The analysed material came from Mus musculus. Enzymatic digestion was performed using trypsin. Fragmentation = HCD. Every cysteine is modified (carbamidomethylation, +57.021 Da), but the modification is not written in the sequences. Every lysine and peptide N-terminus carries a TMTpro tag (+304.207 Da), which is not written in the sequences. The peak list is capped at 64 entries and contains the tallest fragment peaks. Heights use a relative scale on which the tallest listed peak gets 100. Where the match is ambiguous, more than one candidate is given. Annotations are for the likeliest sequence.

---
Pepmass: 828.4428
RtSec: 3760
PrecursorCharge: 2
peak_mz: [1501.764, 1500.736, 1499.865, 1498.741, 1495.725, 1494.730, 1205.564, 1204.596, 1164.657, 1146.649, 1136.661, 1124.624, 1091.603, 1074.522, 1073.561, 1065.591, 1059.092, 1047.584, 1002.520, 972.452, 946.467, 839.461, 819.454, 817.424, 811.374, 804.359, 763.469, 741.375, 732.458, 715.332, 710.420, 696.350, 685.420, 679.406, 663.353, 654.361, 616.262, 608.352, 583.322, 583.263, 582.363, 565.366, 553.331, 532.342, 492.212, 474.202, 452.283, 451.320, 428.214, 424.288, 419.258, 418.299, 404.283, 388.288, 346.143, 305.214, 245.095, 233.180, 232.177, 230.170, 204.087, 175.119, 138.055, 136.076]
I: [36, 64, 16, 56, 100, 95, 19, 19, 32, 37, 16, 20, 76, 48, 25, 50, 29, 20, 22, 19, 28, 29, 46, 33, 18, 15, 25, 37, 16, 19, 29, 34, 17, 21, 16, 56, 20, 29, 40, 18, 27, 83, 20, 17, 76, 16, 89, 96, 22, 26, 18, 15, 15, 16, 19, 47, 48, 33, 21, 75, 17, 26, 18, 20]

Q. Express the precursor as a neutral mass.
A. Neutral mass: 1654.871 Da; formula: (m/z − 1.00728) × 2.

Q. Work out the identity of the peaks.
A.
y1: 451.320
y2: 582.363
y3: 710.420
y4: 839.461
y5: 1002.520
y6: 1073.561
y7: 1204.596
b1: 452.283
b2: 583.322
b3: 654.361
b4: 817.424
b5: 946.467
b6: 1074.522
b7: 1205.564
a1: 424.288
internal AYEQ: 492.212
immonium Y: 136.076
whole tag: 305.214

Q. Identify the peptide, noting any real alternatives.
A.
1) FMAYEQMK (high, 99%)